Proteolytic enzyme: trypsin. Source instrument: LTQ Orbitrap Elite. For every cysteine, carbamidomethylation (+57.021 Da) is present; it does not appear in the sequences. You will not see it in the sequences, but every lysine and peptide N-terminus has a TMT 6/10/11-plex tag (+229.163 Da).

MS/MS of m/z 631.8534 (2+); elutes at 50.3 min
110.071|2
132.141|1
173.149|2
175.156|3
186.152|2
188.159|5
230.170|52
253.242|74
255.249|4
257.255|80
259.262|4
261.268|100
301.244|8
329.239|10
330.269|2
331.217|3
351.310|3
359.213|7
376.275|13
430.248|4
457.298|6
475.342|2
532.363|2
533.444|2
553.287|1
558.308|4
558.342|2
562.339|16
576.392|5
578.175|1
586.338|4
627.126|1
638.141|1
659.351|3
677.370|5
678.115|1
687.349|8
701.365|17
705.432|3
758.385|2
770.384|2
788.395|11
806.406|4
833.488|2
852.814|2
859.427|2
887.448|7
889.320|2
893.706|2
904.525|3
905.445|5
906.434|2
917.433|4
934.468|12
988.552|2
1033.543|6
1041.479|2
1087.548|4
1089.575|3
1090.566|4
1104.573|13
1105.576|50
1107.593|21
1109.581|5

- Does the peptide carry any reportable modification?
  Yes, modified as follows: deamidation on N4.

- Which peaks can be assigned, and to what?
  - 230.170: cleaved tag
- 301.244: a1
- 329.239: b1
- 376.275: y1
- 457.298: b2
- 558.342: a3
- 562.339: y3
- 586.338: b3
- 659.351: y4-H2O
- 677.370: y4
- 701.365: b4
- 758.385: b5
- 788.395: y5-H2O
- 806.406: y5
- 917.433: y6-NH3
- 934.468: y6

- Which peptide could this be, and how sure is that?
  #1 VQEN[Deamidated]GEK | 0.99

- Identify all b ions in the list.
  b1, b2, b3, b4 and b5.

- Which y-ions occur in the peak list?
  y1, y3, y4, y5 and y6.

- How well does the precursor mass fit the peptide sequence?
  Referenced to the computed m/z of 631.8533, the error is +0.2 ppm.